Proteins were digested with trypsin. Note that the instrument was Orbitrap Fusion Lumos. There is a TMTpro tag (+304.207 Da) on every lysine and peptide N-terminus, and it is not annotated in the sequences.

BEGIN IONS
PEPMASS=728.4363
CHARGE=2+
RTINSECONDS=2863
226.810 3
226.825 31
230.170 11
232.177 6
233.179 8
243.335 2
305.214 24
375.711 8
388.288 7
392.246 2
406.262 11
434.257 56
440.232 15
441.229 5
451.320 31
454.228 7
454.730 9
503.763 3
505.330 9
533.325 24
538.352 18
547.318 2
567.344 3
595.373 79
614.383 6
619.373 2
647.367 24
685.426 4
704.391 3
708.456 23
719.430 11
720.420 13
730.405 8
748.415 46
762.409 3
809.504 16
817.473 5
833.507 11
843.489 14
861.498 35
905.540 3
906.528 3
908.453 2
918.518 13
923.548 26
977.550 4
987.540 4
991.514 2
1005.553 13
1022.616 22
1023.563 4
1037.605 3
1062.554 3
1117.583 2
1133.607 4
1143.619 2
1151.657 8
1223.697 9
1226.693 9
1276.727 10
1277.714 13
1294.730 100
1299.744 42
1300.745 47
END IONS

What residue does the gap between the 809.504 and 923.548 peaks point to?
The residue mass of asparagine (N) is 114.043, which matches the gap of 114.044.

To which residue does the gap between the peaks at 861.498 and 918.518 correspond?
With a residue mass of 57.021, glycine (G) matches the gap of 57.020.

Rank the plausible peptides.
EVNTIGSK
Probability: 0.99
Could also be: none found

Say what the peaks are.
451.320 -> y1, 538.352 -> y2, 595.373 -> y3, 708.456 -> y4, 809.504 -> y5, 923.548 -> y6, 1022.616 -> y7, 434.257 -> b1, 533.325 -> b2, 647.367 -> b3, 748.415 -> b4, 861.498 -> b5, 918.518 -> b6, 1005.553 -> b7, 905.540 -> y6-H2O, 906.528 -> y6-NH3, 730.405 -> b4-H2O, 843.489 -> b5-H2O, 987.540 -> b7-H2O, 406.262 -> a1, 505.330 -> a2, 619.373 -> a3, 720.420 -> a4, 833.507 -> a5, 719.430 -> prec-H2O^2, 305.214 -> intact tag

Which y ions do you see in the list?
y1, y2, y3, y4, y5, y6 and y7.

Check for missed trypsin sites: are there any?
It has none.

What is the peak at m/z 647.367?
At m/z 647.367 the ion is b3, which denotes the first 3 residues (EVN), charge 1+.